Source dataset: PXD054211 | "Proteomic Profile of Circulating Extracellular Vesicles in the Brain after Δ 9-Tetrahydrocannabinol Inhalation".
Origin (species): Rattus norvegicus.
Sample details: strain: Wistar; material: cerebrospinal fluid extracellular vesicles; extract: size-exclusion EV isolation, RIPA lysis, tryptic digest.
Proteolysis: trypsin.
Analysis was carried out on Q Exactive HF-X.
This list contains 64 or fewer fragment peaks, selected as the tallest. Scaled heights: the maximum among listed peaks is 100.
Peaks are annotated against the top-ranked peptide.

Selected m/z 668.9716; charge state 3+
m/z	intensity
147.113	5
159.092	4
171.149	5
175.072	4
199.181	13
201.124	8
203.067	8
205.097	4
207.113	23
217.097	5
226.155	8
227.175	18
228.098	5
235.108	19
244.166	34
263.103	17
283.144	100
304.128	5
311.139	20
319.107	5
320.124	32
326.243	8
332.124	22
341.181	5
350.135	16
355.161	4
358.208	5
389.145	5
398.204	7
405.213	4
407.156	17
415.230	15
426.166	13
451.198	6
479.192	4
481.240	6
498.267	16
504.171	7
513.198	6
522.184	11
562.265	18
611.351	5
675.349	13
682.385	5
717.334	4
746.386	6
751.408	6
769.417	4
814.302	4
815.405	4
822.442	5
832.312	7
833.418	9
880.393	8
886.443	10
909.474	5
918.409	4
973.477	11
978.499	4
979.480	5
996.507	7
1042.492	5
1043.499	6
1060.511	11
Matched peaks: y1 147.113, y2 244.166, y3 358.208, y4 415.230, y5 562.265, y6 675.349, y7 746.386, y8 815.405, y9 886.443, y10 973.477, y11 1060.511, b2 311.139, b3 426.166, b4 513.198, b7 832.312, y2-H2O 226.155, y3-NH3 341.181, y4-NH3 398.204, y5-CH4SO 498.267, y6-CH4SO 611.351, y7-CH4SO 682.385, y8-CH4SO 751.408, y9-CH4SO 822.442, y10-CH4SO 909.474, y11-CH4SO 996.507, y11-H2O 1042.492, b7-H2O 814.302, a2 283.144, internal SS 175.072, internal LS 201.124, internal DS 203.067, internal FG 205.097, internal SF-CO 207.113, internal SF-H2O 217.097, internal SAS[Dehydrated] 228.098, internal SF 235.108, internal FD 263.103, internal M[Oxidation]GN 319.107, internal FGD 320.124, internal FDS-H2O 332.124, internal FDS 350.135, internal DSFG 407.156, y11-H2O 13C 1043.499
Proposed peptides: {"YFDSFGDLSSAS[Dehydrated]AIM[Oxidation]GNPK": 0.50, "YFDSFGDLSS[Dehydrated]ASAIM[Oxidation]GNPK": 0.30}